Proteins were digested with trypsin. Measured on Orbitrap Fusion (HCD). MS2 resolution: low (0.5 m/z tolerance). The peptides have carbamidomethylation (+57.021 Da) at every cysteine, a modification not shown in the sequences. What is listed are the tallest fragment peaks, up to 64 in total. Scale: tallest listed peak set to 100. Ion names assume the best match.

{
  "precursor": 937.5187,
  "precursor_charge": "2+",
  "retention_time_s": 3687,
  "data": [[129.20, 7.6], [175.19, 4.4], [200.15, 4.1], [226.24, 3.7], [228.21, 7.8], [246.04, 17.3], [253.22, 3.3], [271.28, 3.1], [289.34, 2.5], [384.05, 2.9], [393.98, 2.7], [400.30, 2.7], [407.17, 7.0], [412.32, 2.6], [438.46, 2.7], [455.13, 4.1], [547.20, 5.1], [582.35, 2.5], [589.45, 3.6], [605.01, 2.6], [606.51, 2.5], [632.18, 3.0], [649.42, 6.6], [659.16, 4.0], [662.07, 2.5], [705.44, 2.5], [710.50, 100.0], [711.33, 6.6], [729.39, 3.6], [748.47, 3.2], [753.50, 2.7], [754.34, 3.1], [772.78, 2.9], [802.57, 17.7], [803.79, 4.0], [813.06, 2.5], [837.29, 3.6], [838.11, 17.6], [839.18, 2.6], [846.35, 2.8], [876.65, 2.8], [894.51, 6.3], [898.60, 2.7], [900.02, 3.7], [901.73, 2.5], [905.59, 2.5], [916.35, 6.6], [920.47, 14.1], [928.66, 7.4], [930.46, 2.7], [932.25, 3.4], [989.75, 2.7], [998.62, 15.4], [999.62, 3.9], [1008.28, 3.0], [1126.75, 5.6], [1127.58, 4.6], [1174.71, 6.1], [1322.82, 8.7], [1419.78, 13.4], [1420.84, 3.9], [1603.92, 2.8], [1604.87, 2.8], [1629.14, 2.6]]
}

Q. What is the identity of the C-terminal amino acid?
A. Arginine, symbol R.

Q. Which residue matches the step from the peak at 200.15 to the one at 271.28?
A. The spacing comes out at 71.13. That corresponds to alanine (A), residue mass 71.04.

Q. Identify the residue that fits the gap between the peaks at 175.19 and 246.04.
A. A residue mass of 71.04, that of alanine (A), matches the observed gap of 70.85.

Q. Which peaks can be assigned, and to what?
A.
y1 +R 175.19
y2 +A 246.04
y4 +WD 547.20
y8 998.62
y9 +Q 1126.75
y11 +PV 1322.82
y11^2+ 662.07
y12 +P 1419.78
y12^2+ 710.50
y14 +PS 1603.92
y14^2+ 802.57
y15^2+ +A 838.11
b2 +AK 200.15
b3 +A 271.28
b5 +PS 455.13
b7 +PP 649.42
b8 +V 748.47
b9 +Q 876.65
y2-H2O 228.21
b3-H2O 253.22
p-H2O^2+ 928.66
y8 13C 999.62
y9 13C 1127.58
y12 13C 1420.84
y14 13C 1604.87

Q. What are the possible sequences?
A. AKAPSPPVQPIQIWDAR 99%

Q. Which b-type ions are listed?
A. b2, b3, b5, b7, b8 and b9.

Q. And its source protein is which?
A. Collagen-like protein (TK0001_5335, A0A2N9AX65), residues 52 to 68.

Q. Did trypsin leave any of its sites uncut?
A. Missed sites: 1, after K2.

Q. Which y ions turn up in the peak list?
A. y1, y2, y4, y8, y9, y11, y12, y14 and y15.